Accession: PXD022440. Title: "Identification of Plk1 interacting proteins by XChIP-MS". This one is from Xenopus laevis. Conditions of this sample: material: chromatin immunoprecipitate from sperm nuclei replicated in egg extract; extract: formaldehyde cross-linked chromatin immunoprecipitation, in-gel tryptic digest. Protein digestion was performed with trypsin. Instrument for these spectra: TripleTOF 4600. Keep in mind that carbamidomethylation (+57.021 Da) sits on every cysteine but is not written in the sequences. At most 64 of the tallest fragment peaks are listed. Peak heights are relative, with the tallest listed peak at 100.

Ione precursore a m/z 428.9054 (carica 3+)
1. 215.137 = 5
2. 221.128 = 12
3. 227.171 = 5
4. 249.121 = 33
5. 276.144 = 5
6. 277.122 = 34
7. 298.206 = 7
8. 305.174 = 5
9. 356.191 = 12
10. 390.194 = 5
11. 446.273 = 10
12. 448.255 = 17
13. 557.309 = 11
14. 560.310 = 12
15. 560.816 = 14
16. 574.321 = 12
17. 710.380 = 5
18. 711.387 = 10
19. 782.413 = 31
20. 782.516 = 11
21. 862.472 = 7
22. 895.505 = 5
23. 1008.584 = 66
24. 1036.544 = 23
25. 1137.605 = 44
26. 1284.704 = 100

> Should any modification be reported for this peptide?
Negative.

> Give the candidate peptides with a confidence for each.
FELIAHQLGEK (confidence 99%)

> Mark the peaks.
249.121 (a2), 277.122 (b2), 356.191 (b6²⁺), 448.255 (y8²⁺), 560.310 (y10-H2O²⁺), 560.816 (y10-H2O²⁺ M+1), 574.321 (b5), 711.387 (b6), 782.413 (y7), 895.505 (y8), 1008.584 (y9), 1137.605 (y10)

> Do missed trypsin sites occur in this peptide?
None.

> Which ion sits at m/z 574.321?
m/z 574.321 corresponds to b5, i.e. the first 5 residues (FELIA), charge 1+.

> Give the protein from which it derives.
Glutathione S-transferase kappa (gstk1.L, A0A1L8FIX2), residues 202 to 212.

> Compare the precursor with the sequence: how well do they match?
Error in ppm: +5.4 (calculated m/z 428.9031).